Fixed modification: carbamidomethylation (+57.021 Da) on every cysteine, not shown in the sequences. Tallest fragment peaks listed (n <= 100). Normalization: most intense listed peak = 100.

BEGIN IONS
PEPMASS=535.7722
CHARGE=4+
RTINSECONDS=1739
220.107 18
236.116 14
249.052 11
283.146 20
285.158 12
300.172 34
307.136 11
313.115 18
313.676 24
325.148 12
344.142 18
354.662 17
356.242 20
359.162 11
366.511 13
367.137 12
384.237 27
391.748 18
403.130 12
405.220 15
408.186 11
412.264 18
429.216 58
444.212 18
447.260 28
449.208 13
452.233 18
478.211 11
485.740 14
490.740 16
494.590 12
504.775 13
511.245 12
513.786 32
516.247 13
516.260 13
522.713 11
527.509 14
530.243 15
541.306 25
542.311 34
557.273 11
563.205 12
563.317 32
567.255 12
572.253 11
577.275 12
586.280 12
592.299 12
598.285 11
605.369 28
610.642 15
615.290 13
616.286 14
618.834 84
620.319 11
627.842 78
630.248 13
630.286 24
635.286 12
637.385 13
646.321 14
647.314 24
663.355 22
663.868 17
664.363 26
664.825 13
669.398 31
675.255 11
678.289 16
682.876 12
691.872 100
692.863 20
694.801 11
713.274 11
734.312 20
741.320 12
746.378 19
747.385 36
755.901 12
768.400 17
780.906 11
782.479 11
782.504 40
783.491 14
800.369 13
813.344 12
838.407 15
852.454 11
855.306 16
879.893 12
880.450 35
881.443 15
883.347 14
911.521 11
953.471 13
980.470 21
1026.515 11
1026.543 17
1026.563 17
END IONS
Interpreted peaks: none
Peptide: unassigned

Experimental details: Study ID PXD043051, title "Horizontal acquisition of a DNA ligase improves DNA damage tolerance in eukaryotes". Species of origin: Adineta vaga. The sample: material: whole animal soluble protein extract. The proteins underwent trypsin digestion. Spectrometer: timsTOF Pro.